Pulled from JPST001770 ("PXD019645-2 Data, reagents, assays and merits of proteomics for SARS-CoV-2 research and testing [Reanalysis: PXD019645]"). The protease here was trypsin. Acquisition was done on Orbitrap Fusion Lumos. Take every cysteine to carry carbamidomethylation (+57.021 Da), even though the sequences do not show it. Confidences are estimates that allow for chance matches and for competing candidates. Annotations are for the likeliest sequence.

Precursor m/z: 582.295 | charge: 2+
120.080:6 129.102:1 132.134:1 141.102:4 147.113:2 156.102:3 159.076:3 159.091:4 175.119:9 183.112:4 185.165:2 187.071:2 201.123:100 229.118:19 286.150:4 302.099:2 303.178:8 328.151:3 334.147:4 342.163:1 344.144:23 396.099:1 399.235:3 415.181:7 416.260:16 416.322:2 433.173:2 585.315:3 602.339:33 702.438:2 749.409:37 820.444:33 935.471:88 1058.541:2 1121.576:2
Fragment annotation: y1 at 175.119, y2 at 303.178, y3 at 416.260, y4 at 602.339, y5 at 749.409, y6 at 820.444, y7 at 935.471, b2 at 229.118, b3 at 344.144, b4 at 415.181, y2-NH3 at 286.150, y3-NH3 at 399.235, y4-NH3 at 585.315, a2 at 201.123, internal DA-CO at 159.076, internal DA at 187.071, immonium F at 120.080, immonium W at 159.091
Top hit: DIDAFWLQR
Certainty: 0.99
Mods: none
Elemental formula: C54H78N14O15
Monoisotopic mass: 1162.5771 Da
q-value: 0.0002
Residues the ladder does not order: D1-I2